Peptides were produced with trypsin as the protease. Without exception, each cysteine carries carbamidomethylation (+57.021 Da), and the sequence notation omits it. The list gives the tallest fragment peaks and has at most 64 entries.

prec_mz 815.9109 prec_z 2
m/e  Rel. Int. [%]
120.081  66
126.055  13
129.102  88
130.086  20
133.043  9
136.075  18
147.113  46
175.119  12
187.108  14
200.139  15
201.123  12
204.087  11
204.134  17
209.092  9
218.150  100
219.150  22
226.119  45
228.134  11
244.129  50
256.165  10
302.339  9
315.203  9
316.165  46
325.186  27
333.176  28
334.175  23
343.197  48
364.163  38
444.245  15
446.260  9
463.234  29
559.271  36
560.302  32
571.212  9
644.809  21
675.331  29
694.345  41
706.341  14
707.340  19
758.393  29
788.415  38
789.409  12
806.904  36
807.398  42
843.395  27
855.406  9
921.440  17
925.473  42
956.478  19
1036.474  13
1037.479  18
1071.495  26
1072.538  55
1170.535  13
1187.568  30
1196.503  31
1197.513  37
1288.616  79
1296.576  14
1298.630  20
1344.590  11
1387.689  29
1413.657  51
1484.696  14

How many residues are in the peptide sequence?
Its length is 14 residues.

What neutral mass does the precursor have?
The neutral mass is 1629.807 Da, from (m/z − 1.00728) × 2.

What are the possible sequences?
- DKVTDFHLDNLDAK	confident

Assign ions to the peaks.
y2 at 218.150 | y1-H2O at 129.102 | y11 at 1288.616 | F immonium at 120.081 | y9 at 1072.538 | b12 at 1413.657 | b2 at 244.129 | b3 at 343.197 | y1 at 147.113 | b2-H2O at 226.119 | y8 at 925.473 | precursor-NH3^2 at 807.398 | y12^2 at 694.345 | y7 at 788.415 | b5 at 559.271 | precursor-H2O^2 at 806.904 | y5 at 560.302 | y10 at 1187.568 | y6 at 675.331 | y8^2 at 463.234 | y13^2 at 758.393 | y12 at 1387.689 | y3 at 333.176 | b7 at 843.395 | b3-H2O at 325.186 | y11^2 at 644.809 | y1-NH3 at 130.086 | b11 at 1298.630 | b8 at 956.478 | b12^2 at 707.340 | y2-H2O at 200.139 | b4 at 444.245 | b13 at 1484.696 | b6 at 706.341 | y10-NH3 at 1170.535 | y2-NH3 at 201.123 | NL internal at 228.134 | a3 at 315.203 | y4 at 446.260

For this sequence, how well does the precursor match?
The deviation from the calculated m/z of 815.9072 is +4.5 ppm.